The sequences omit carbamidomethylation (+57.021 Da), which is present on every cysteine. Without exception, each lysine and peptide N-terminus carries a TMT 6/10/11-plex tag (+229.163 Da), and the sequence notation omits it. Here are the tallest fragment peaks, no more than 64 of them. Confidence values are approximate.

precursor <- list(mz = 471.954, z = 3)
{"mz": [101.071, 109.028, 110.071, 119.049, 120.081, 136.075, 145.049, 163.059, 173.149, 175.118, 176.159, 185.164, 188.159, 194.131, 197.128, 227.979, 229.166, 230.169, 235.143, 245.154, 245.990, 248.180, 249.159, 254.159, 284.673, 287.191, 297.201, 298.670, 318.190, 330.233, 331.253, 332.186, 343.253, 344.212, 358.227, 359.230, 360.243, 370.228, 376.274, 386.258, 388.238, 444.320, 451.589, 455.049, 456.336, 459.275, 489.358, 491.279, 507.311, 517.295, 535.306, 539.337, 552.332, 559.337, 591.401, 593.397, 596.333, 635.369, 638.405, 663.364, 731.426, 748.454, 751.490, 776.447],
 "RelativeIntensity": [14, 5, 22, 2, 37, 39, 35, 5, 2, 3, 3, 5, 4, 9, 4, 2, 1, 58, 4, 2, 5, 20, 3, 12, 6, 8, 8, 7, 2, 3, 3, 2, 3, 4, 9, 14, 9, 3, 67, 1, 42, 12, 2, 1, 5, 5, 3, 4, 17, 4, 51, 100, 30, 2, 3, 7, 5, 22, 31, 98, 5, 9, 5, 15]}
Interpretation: GTFQIVYK
Conf.: confident, 99%
Chemical formula: C62[13C]8H110N12[15N]2O16; Share of listed intensity explained: 68%; Backbone bonds with an ion: 7 of 7; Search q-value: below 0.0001; Protein match: THUMP domain-containing protein 1 (Thumpd1, Q99J36); Species: Mus musculus; Order not shown by the fragments: none
Ion assignments: y2 (539.34) | b4 (663.36) | y1 (376.27) | cleaved tag (230.17) | b3 (535.31) | b2 (388.24) | immonium Y (136.08) | immonium F (120.08) | y3 (638.41) | a4 (635.37) | a3 (507.31) | b5 (776.45) | immonium Q (101.07) | a2 (360.24) | a5 (748.45) | b1 (287.19) | y4 (751.49) | b3-H2O (517.30) | b2-H2O (370.23)

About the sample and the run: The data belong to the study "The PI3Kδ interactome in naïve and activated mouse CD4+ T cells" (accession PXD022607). The sample was taken from Mus musculus. The sample: material: CD4+ T cell blasts; extract: streptavidin affinity purification; mixed: p110δ-AviTag vs control pull-down, unstimulated vs TCR-stimulated. The proteins underwent trypsin digestion. The measurements used Q Exactive Plus as the mass spectrometer and HCD for fragmentation.